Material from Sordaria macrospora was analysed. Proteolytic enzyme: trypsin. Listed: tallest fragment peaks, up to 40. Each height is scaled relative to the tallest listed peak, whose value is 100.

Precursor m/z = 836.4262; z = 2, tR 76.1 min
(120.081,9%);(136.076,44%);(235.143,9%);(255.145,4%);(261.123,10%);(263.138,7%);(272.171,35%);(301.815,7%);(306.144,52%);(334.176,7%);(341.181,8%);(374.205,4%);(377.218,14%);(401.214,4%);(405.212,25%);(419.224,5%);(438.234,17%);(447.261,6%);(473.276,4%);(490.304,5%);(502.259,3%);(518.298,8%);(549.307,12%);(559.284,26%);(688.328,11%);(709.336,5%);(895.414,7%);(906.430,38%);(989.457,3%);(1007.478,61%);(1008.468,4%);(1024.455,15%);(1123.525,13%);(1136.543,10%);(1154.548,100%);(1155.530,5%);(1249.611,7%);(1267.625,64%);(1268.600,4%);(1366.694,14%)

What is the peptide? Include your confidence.
AAYVLFTAFEGTEPR
Match probability: 99%

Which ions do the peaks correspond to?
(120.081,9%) [imm F];(136.076,44%) [imm Y];(235.143,9%) [int(YV-28)];(255.145,4%) [y2-17];(261.123,10%) [?];(263.138,7%) [int(YV)];(272.171,35%) [y2];(301.815,7%) [?];(306.144,52%) [b3];(334.176,7%) [int(AYV)];(341.181,8%) [?];(374.205,4%) [?];(377.218,14%) [a4];(401.214,4%) [y3];(405.212,25%) [b4];(419.224,5%) [?];(438.234,17%) [?];(447.261,6%) [int(AYVL)];(473.276,4%) [?];(490.304,5%) [a5];(502.259,3%) [y4];(518.298,8%) [b5];(549.307,12%) [?];(559.284,26%) [y5];(688.328,11%) [y6];(709.336,5%) [?];(895.414,7%) [?];(906.430,38%) [y8];(989.457,3%) [y9-18];(1007.478,61%) [y9];(1008.468,4%) [?];(1024.455,15%) [?];(1123.525,13%) [?];(1136.543,10%) [y10-18];(1154.548,100%) [y10];(1155.530,5%) [?];(1249.611,7%) [y11-18];(1267.625,64%) [y11];(1268.600,4%) [?];(1366.694,14%) [y12]
Further peaks fit a co-eluting peptide: SSFNLVEWC[Carbamidomethyl]PTGFK [z=2] - y6 709.336, y7 895.414, y8 1024.455, y9 1123.525